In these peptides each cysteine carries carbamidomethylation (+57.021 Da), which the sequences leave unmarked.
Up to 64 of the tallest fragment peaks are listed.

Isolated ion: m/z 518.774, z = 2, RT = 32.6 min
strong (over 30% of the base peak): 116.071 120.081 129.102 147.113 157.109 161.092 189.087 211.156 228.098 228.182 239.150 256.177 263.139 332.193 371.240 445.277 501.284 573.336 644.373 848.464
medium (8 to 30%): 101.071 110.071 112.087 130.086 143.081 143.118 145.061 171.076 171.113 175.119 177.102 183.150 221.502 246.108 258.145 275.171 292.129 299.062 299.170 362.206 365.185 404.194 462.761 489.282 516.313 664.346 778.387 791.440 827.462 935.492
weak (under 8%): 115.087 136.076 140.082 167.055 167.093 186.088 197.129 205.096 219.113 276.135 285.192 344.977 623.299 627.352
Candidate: TSGFAGAIGQK (confidence 99%)
Modified residues: none
Chemical formula: C45H73N13O15
Calculated monoisotopic mass: 1035.5349 Da
From protein: Peroxisomal multifunctional enzyme type 2 (HSD17B4, P51659)
Position in protein: 321-331
Observed mass: 1035.533 Da
Explained peaks: y1 +K (147.113), y2 +Q (275.171), y3 +G (332.193), y4 +I (445.277), y5 +A (516.313), y6 +G (573.336), y7 +A (644.373), y8 +F (791.440), y9 +G (848.464), y10 +S (935.492), b2 +TS (189.087), b3 +G (246.108), y1-H2O (129.102), y1-NH3 (130.086), y2-NH3 (258.145), y7-NH3 (627.352), b2-H2O (171.076), b3-H2O (228.098), a2 (161.092), int. IG-CO (143.118), int. SG (145.061), int. IG (171.113), int. GF-CO (177.102), int. GQ (186.088), int. GF (205.096), int. FA (219.113), int. GFA (276.135), int. SGF (292.129), int. IGQ (299.170), Q immonium (101.071), F immonium (120.081)

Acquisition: Sampled organism(s): Homo sapiens. Recorded for this sample: material: liver tissue; method: LC-MS/MS, Q Exactive HF. These are HCD spectra.